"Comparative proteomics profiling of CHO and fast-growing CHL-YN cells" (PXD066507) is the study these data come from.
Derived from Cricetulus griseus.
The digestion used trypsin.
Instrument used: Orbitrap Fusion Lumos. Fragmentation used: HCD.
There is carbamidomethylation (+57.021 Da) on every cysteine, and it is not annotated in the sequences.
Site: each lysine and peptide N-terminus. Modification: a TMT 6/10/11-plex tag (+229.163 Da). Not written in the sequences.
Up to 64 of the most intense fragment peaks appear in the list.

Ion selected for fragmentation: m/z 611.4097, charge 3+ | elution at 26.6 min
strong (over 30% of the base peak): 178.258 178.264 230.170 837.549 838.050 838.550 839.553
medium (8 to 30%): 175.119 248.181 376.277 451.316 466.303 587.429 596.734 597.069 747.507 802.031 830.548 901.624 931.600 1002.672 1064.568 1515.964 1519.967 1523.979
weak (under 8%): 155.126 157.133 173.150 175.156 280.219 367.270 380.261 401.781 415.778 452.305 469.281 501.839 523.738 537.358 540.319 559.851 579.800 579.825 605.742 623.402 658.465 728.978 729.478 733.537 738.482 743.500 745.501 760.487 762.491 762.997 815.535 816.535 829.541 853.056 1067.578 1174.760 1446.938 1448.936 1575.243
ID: KATATPAKK
ID confidence: 0.99
Alternative assignments: nothing close
Mods: only the fixed ones
Chemical formula: C72[13C]16H154N16[15N]4O20
Monoisotopic mass: 1831.2066 Da
Mass error: +0.3 ppm
Explained intensity: 27%
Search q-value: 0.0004
Measured neutral mass: 1831.207 Da
Residues the ladder does not order: P6-A7
Peak identities: 230.170 tag ion, 367.270 y2(2+), 376.277 y1, 380.261 b3(2+), 415.778 b4(2+), 451.316 y4(2+), 466.303 b5(2+), 501.839 y5(2+), 537.358 y6(2+), 587.429 b1, 623.402 y8(2+), 658.465 b2, 728.978 b8(2+), 729.478 b8(2+)+i, 733.537 y2, 830.548 b4, 901.624 y4, 931.600 b5, 1002.672 y5, 1174.760 y7